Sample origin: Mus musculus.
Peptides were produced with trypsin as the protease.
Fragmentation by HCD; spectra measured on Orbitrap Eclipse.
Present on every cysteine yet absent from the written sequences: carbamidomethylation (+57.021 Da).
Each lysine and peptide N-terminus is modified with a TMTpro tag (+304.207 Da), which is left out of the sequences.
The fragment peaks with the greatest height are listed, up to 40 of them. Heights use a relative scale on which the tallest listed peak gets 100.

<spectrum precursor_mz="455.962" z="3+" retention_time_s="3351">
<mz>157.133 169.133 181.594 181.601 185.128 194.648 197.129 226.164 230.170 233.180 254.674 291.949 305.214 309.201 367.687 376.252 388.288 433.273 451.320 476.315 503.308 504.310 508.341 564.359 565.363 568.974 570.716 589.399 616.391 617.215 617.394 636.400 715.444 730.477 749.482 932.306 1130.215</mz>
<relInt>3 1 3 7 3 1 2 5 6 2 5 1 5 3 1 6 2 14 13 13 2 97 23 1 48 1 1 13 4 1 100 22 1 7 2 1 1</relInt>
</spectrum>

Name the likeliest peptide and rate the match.
#1 QALLAGGK (confidence 99%)

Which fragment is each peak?
ion	m/z
y1+	451.320
y1++	226.164
y2+	508.341
y2++	254.674
y3+	565.363
y4+	636.400
y5+	749.482
b1+	433.273
b2+	504.310
b3+	617.394
b4+	730.477
a2+	476.315
a3+	589.399
internal AL-CO	157.133
internal AL	185.128
tag ion	305.214